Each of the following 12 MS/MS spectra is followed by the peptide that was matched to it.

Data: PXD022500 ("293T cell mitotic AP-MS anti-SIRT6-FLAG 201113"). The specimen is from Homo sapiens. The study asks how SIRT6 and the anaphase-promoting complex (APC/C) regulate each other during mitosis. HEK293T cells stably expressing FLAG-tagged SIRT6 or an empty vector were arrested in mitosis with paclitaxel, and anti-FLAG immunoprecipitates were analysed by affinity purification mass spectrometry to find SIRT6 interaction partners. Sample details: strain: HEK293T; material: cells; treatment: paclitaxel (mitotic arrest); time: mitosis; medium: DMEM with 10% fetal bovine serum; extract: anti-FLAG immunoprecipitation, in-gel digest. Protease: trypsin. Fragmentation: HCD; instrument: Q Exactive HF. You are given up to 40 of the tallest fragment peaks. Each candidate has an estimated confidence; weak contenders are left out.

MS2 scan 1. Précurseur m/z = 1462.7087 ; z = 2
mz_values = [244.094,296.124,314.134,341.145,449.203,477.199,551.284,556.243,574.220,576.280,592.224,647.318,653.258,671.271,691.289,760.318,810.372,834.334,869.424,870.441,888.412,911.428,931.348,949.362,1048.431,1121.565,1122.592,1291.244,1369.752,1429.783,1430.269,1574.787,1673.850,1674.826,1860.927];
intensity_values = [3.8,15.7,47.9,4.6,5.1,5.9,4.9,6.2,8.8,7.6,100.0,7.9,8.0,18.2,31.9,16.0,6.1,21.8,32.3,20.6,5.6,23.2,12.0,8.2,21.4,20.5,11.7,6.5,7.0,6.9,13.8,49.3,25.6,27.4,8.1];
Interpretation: C[Carbamidomethyl]LTPTDYDVSVVLPENPITYAWEGGK (confidence 90%)
Chemical formula: C132H198N30O43S
Precursor mass error: +2.7 ppm
Cleavages seen: 7 of 25
Species: Homo sapiens
Neutral mass: 2923.403 Da
Peaks accounted for:
244.094 → int EGG
296.124 → int PTD-H2O
314.134 → int PTD
341.145 → int PEN
477.199 → int PTDY
551.284 → int PENPI
576.280 → y5
592.224 → int PTDYD
647.318 → y6
810.372 → y7
911.428 → y8
1121.565 → y10
1574.787 → y14
1673.850 → y15

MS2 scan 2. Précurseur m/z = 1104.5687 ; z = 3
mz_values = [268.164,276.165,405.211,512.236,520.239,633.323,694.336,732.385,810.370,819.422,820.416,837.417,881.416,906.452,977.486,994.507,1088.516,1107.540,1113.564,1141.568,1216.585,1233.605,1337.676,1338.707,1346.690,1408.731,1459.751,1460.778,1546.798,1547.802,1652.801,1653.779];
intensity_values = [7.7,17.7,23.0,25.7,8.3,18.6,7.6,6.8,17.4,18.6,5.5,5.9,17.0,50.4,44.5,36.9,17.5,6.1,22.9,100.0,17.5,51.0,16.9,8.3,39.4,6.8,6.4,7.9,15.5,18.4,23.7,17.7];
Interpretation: FLRDYDALFPVAEDISLLQQASSVLDETR (confidence 99%)
Chemical formula: C148H231N37O49
Precursor mass error: +3.7 ppm
Cleavages seen: 19 of 28
Species: Homo sapiens
Neutral mass: 3310.684 Da
Peaks accounted for:
268.164 → int PVA
276.165 → y2
405.211 → y3
512.236 → int PVAED
520.239 → y4
633.323 → y5
732.385 → y6
810.370 → b6
819.422 → y7
881.416 → b7
906.452 → y8
977.486 → y9
994.507 → b8
1088.516 → y10-NH3
1141.568 → b9
1216.585 → y11-NH3
1233.605 → y11
1337.676 → b11
1346.690 → y12
1408.731 → b12
1459.751 → y13
1546.798 → y14
1547.802 → y14 M+1
1652.801 → b14

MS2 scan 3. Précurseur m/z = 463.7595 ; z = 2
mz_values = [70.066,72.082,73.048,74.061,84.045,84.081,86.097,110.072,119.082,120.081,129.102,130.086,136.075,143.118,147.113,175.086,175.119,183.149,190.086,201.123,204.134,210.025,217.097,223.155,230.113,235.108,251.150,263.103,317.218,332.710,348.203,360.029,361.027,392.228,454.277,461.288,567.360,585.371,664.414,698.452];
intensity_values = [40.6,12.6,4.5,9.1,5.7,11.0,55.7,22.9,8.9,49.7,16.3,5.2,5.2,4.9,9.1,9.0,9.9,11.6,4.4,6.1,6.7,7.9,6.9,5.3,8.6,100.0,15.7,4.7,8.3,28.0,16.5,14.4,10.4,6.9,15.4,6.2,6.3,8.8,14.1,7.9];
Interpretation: DFPLHLGK (confidence 99%)
Chemical formula: C44H67N11O11
Precursor mass error: +2.5 ppm
Cleavages seen: 6 of 7
Species: Homo sapiens
Neutral mass: 925.504 Da
Peaks accounted for:
70.066 → imm P
84.081 → imm K-NH3
86.097 → imm L/I
110.072 → imm H
120.081 → imm F
129.102 → y1-H2O
130.086 → y1-NH3
147.113 → y1
204.134 → y2
223.155 → int LH-CO
235.108 → a2
251.150 → int LH
263.103 → b2
317.218 → y3
332.710 → y6++
348.203 → int PLH
454.277 → y4
461.288 → int PLHL
567.360 → y5
664.414 → y6

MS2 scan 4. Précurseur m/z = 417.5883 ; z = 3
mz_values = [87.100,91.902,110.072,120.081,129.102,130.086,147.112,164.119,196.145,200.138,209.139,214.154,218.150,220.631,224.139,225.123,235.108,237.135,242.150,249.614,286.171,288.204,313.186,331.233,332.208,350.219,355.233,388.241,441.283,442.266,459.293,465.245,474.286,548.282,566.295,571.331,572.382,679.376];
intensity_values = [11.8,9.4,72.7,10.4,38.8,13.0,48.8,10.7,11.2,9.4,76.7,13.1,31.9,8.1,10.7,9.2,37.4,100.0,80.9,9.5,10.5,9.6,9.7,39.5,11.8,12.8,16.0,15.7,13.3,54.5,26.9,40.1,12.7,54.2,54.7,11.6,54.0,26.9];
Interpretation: HVLDTLIQLAK (confidence 99%)
Chemical formula: C57H99N15O16
Precursor mass error: +2.9 ppm
Cleavages seen: 9 of 10
Species: Homo sapiens
Neutral mass: 1249.743 Da
Peaks accounted for:
110.072 → imm H
129.102 → y1-H2O
130.086 → y1-NH3
147.112 → y1
200.138 → y2-H2O
209.139 → a2
214.154 → int IQ-CO
218.150 → y2
237.135 → b2
242.150 → int IQ
313.186 → int QLA
331.233 → y3
332.208 → b3-H2O
350.219 → b3
355.233 → int LIQ
441.283 → y4-H2O
442.266 → y4-NH3
459.293 → y4
465.245 → b4
548.282 → b5-H2O
566.295 → b5
572.382 → y5
679.376 → b6

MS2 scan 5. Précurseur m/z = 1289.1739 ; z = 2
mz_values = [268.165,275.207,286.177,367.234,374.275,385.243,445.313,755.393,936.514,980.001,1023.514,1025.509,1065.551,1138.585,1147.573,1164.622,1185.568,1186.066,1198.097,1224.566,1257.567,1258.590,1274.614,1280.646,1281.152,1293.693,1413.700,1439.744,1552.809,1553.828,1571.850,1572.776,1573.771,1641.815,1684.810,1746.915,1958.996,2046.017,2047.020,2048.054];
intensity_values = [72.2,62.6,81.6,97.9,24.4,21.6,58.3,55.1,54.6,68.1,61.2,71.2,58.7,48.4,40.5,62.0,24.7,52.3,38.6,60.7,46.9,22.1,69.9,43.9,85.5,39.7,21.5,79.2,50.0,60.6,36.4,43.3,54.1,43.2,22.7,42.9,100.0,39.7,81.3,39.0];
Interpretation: AITVFSPDGHLFQVEYAQEAVKK (confidence 99%)
Chemical formula: C119H181N29O35
Precursor mass error: +2.2 ppm
Cleavages seen: 13 of 22
Neutral mass: 2576.333 Da
Peaks accounted for:
268.165 → b3-H2O
275.207 → y2
286.177 → b3
367.234 → b4-H2O
374.275 → y3
385.243 → b4
445.313 → y4
936.514 → y8
980.001 → y17++
1023.514 → y18++
1025.509 → b10
1065.551 → y9
1138.585 → b11
1164.622 → y10
1280.646 → parent-NH3++
1281.152 → parent-NH3++ M+1
1413.700 → b13
1439.744 → y12
1552.809 → y13
1641.815 → b15
1746.915 → y15
1958.996 → y17
2046.017 → y18
2047.020 → y18 M+1

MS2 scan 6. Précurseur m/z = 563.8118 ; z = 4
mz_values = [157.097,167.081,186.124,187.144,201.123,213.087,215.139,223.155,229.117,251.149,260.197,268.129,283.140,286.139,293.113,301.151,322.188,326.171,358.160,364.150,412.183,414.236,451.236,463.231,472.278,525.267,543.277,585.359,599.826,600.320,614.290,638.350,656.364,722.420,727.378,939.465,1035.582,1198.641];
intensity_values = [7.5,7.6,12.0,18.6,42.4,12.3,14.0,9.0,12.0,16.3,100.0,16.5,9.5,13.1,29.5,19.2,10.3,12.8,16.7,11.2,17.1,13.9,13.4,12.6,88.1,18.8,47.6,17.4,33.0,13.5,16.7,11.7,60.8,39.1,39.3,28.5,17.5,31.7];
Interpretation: GKDIELPSTIYEALHLPDIK (confidence 99%)
Chemical formula: C103H166N24O32
Precursor mass error: +3.6 ppm
Cleavages seen: 11 of 19
Species: Homo sapiens
Neutral mass: 2251.218 Da
Peaks accounted for:
186.124 → b2
187.144 → int TI-CO
201.123 → int DI-CO
213.087 → int PD
215.139 → int TI
223.155 → int LH-CO
229.117 → int DI
251.149 → int LH
260.197 → y2
268.129 → int PST-H2O
283.140 → b3-H2O
286.139 → int PST
293.113 → int YE
301.151 → b3
322.188 → int ALH
326.171 → int LPD
358.160 → int DIE
364.150 → int YEA
414.236 → b4
463.231 → int HLPD
472.278 → y4
525.267 → b5-H2O
543.277 → b5
585.359 → y5
599.826 → y10++
600.320 → b11-H2O++
638.350 → b6-H2O
656.364 → b6
722.420 → y6
1035.582 → y9
1198.641 → y10

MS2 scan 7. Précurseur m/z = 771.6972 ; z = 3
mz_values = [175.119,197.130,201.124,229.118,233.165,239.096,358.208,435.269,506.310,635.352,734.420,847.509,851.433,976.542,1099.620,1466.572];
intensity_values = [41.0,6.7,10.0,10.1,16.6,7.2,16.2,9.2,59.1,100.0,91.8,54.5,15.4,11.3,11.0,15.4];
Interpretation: FLGSDLESEDDEELVEAFLR (confidence 90%)
Chemical formula: C101H153N23O39
Precursor mass error: +0.1 ppm
Cleavages seen: 7 of 19
Species: Homo sapiens
Neutral mass: 2312.070 Da
Peaks accounted for:
175.119 → y1
201.124 → int DL-CO
229.118 → int DL
233.165 → a2
435.269 → y3
506.310 → y4
635.352 → y5
734.420 → y6
847.509 → y7
976.542 → y8
1466.572 → b13

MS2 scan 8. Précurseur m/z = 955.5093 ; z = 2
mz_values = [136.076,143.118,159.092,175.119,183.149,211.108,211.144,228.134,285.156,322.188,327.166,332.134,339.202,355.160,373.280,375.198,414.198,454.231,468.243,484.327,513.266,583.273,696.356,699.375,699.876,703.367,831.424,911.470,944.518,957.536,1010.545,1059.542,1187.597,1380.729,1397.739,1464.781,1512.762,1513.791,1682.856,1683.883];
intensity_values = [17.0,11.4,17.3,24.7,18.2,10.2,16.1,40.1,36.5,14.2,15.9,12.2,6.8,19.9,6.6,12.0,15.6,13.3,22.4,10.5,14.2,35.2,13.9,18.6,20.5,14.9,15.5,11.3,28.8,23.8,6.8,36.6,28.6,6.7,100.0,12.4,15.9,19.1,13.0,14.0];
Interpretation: VQGLDPLQDLQNTLAER (confidence 90%)
Chemical formula: C81H136N24O29
Precursor mass error: +7.1 ppm
Cleavages seen: 11 of 16
Species: Homo sapiens
Neutral mass: 1909.004 Da
Peaks accounted for:
175.119 → y1
183.149 → int PL-CO
211.108 → b2-NH3
211.144 → int PL
228.134 → b2
285.156 → b3
339.202 → int PLQ
375.198 → y3
414.198 → int QGLD
454.231 → int DPLQ
513.266 → b5
699.375 → y12++
699.876 → y12++ M+1
703.367 → y6
831.424 → y7
944.518 → y8
1059.542 → y9
1187.597 → y10
1397.739 → y12
1512.762 → y13
1682.856 → y15

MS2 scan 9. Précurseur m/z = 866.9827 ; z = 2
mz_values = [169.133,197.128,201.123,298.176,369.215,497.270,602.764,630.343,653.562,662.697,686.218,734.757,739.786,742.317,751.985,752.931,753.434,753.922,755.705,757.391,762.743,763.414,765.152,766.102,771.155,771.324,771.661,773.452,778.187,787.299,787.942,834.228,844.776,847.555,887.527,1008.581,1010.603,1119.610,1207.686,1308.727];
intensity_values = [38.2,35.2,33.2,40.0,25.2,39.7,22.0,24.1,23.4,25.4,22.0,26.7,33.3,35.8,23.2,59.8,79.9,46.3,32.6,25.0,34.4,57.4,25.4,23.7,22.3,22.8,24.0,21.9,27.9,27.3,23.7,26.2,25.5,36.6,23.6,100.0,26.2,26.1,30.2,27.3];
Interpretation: DIPVTAQPSKDVHVVK (confidence 90%)
Chemical formula: C77H129N21O24
Precursor mass error: -0.6 ppm
Cleavages seen: 4 of 15
Species: Homo sapiens
Neutral mass: 1731.951 Da
Peaks accounted for:
201.123 → a2
298.176 → a3
369.215 → int PVTA
497.270 → int PVTAQ
752.931 → y14++
753.434 → y14++ M+1
1008.581 → y9
1119.610 → y10-NH3
1207.686 → y11
1308.727 → y12

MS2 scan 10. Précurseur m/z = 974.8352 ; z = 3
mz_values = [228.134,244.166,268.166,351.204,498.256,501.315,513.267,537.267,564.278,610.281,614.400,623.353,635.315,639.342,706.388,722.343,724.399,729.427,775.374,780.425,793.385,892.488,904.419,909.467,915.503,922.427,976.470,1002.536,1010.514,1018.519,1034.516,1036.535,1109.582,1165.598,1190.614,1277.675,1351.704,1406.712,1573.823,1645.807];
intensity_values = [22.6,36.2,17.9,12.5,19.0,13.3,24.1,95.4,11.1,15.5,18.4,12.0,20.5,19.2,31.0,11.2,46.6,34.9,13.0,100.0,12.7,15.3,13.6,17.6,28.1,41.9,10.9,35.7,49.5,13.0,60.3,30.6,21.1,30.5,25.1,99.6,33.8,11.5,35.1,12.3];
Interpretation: AGVLGGPATPASGPGPASAEPAVTEPGLGPDPK (confidence 90%)
Chemical formula: C128H204N34O44
Precursor mass error: +2.3 ppm
Cleavages seen: 14 of 32
Species: Homo sapiens
Neutral mass: 2921.484 Da
Peaks accounted for:
228.134 → b3
244.166 → y2
268.166 → int PAV
498.256 → int PAVTE
513.267 → y5
537.267 → int PGLGPD
623.353 → b8
639.342 → y13++
706.388 → b9-H2O
724.399 → b9
780.425 → y8
892.488 → b11
909.467 → y9
1010.514 → y10
1036.535 → b13
1109.582 → y11
1190.614 → b15
1277.675 → y13
1406.712 → y14
1645.807 → b20

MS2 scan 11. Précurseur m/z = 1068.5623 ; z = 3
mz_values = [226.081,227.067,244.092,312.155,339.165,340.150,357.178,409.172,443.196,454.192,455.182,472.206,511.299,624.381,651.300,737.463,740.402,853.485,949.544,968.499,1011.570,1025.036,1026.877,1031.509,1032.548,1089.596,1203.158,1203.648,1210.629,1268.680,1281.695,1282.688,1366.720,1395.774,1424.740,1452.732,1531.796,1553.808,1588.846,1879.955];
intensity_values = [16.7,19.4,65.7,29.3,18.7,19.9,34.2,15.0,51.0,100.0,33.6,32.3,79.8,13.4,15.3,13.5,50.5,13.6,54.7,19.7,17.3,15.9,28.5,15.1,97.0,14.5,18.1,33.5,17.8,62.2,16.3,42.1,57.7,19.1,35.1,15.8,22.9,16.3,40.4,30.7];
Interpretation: QDLDPVMDLLALYQGHLANFPDIIHVQK (confidence 90%)
Chemical formula: C146H227N37O42S
Precursor mass error: +5.2 ppm
Cleavages seen: 13 of 27
Species: Homo sapiens
Neutral mass: 3202.665 Da
Peaks accounted for:
226.081 → b2-H2O
227.067 → b2-NH3
244.092 → b2
312.155 → int DPV
339.165 → b3-H2O
340.150 → b3-NH3
357.178 → b3
443.196 → int DPVM
454.192 → b4-H2O
455.182 → b4-NH3
472.206 → b4
511.299 → y4
624.381 → y5
651.300 → b6-NH3
737.463 → y6
949.544 → y8
1032.548 → y18++
1203.158 → y21++
1268.680 → y22++
1281.695 → y11
1366.720 → y24++
1588.846 → y14
1879.955 → y16

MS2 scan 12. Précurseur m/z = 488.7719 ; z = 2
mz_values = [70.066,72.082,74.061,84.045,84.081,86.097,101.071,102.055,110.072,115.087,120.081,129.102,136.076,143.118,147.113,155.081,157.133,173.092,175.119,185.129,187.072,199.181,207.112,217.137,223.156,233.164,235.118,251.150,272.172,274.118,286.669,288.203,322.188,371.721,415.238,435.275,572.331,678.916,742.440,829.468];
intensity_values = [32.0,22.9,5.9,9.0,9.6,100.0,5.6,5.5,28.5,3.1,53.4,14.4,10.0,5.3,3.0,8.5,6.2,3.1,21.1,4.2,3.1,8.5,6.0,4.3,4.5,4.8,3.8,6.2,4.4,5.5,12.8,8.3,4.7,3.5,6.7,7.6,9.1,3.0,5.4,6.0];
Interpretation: FSGLHLFR (confidence 99%)
Chemical formula: C47H69N13O10
Precursor mass error: +0.2 ppm
Cleavages seen: 6 of 7
Species: Homo sapiens
Neutral mass: 975.529 Da
Peaks accounted for:
86.097 → imm L/I
110.072 → imm H
120.081 → imm F
175.119 → y1
207.112 → a2
223.156 → int LH-CO
251.150 → int LH
274.118 → b3-H2O
286.669 → y4++
322.188 → y2
371.721 → y6++
415.238 → y7++
435.275 → y3
572.331 → y4
742.440 → y6
829.468 → y7